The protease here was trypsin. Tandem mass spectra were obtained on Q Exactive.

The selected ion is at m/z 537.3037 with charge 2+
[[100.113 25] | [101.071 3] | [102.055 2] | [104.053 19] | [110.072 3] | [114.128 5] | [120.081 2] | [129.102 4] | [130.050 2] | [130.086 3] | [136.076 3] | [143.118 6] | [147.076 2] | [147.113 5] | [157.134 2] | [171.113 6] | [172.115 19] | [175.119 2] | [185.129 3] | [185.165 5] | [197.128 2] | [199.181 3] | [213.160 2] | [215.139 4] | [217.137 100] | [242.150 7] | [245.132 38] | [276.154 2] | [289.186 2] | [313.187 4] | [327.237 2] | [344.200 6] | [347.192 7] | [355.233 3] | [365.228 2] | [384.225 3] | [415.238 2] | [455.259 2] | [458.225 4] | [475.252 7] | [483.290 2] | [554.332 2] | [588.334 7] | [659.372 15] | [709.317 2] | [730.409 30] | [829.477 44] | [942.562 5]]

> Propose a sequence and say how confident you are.
1. MIVAAIQAEK (99%)

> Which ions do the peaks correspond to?
147.113 -> y1+ +K, 276.154 -> y2+ +E, 347.192 -> y3+ +A, 475.252 -> y4+ +Q, 588.334 -> y5+ +I, 659.372 -> y6+ +A, 730.409 -> y7+ +A, 829.477 -> y8+ +V, 942.562 -> y9+ +I, 245.132 -> b2+ +MI, 344.200 -> b3+ +V, 415.238 -> b4+ +A, 129.102 -> y1-H2O+, 130.086 -> y1-NH3+, 458.225 -> y4-NH3+, 217.137 -> a2+, 143.118 -> internal-VA-CO, 157.134 -> internal-AI-CO, 171.113 -> internal-VA, 185.129 -> internal-AI, 185.165 -> internal-IV-CO, 213.160 -> internal-IV, 242.150 -> internal-IQ, 313.187 -> internal-AIQ, 355.233 -> internal-IVAA, 384.225 -> internal-AAIQ, 101.071 -> Q immonium, 102.055 -> E immonium, 104.053 -> M immonium

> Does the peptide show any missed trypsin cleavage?
No missed cleavages.

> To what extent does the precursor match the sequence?
Since the calculated m/z is 537.3048, the error works out to -2.1 ppm.

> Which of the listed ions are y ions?
y1, y2, y3, y4, y5, y6, y7, y8 and y9.